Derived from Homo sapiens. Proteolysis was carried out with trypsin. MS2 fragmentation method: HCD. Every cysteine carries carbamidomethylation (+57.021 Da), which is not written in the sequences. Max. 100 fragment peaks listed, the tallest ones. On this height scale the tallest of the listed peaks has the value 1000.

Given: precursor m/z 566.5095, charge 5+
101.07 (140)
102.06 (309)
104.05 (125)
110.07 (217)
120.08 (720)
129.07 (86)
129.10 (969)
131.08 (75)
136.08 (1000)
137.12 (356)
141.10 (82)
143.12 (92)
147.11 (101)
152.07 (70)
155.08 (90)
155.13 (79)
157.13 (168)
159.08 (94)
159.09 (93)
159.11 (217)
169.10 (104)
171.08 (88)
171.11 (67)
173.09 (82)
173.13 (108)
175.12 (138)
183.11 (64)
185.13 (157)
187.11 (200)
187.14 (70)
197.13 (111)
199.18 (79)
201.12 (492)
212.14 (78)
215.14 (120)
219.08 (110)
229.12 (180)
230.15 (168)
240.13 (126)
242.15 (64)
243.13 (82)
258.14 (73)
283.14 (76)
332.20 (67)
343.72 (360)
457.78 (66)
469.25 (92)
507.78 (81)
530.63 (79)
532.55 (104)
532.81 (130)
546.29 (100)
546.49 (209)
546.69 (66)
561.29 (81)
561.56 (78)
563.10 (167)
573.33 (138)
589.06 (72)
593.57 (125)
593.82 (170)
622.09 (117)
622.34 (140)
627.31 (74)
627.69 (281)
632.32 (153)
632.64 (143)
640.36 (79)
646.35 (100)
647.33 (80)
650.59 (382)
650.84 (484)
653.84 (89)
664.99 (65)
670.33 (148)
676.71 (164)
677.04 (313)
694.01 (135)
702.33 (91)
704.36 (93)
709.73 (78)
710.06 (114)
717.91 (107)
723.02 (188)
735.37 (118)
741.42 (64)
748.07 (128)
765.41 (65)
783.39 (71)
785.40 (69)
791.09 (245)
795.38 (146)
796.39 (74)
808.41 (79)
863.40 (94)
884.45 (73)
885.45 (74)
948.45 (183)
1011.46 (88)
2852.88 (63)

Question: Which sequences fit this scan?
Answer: TKDIEDVFYKYGAIRDIDLKNRR (99%)

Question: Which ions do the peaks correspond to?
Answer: {"102.06": "immonium E", "120.08": "immonium F", "136.08": "immonium Y", "173.09": "b3++", "175.12": "y1", "212.14": "b2-H2O", "230.15": "b2", "242.15": "internal-GAI", "343.72": "y5++", "457.78": "y7++", "530.63": "y13+++", "546.29": "y22^5", "546.49": "y22^5 13C", "546.69": "y22^5 13C2", "563.10": "parent-NH3^5", "573.33": "y14+++", "627.69": "y15+++", "676.71": "y16+++", "677.04": "y16+++ 13C", "702.33": "b6", "709.73": "y17+++", "710.06": "y17+++ 13C", "748.07": "y18+++", "783.39": "b7-H2O", "791.09": "y19+++", "948.45": "b8"}